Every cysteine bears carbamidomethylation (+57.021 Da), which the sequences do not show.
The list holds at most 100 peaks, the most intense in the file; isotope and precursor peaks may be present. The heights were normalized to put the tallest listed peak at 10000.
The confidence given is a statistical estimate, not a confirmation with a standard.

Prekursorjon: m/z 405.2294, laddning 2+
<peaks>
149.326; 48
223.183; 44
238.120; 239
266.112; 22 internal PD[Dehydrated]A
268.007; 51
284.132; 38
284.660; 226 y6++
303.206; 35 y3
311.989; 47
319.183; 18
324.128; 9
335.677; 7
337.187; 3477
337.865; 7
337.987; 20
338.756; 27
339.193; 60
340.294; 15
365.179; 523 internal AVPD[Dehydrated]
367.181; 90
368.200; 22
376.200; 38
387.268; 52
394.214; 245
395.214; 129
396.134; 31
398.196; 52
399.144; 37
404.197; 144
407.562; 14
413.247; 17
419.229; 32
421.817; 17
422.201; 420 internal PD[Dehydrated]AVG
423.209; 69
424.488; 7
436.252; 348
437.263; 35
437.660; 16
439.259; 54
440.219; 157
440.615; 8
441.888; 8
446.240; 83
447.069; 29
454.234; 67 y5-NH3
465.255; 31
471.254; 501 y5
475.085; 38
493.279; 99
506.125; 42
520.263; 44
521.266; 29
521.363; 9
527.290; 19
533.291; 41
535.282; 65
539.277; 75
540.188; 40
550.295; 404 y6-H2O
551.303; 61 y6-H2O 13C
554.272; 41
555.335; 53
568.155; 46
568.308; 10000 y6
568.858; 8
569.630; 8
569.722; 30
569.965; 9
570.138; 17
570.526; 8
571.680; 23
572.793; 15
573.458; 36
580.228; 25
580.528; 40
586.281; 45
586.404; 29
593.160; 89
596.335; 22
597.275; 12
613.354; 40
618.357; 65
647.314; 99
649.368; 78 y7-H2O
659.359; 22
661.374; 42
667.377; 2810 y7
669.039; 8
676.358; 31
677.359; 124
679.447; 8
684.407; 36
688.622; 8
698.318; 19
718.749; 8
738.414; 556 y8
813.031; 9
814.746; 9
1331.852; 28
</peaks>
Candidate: AAVPD[Dehydrated]AVGK
Confidence: probable, 85%
Chemical formula: C36H60N10O11
Explained intensity: 68%
Backbone bonds with an ion: 5 of 8
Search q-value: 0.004
Observed mass: 808.444 Da
Order taken from the database: D5-A6, V7-K9

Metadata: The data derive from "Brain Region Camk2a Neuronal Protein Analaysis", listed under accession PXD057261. The biological material was derived from Mus musculus. The sample: extract: BONCAT-labelled protein enrichment (DBCO beads). The digest was prepared with trypsin. Mass spectrometer used: timsTOF Pro.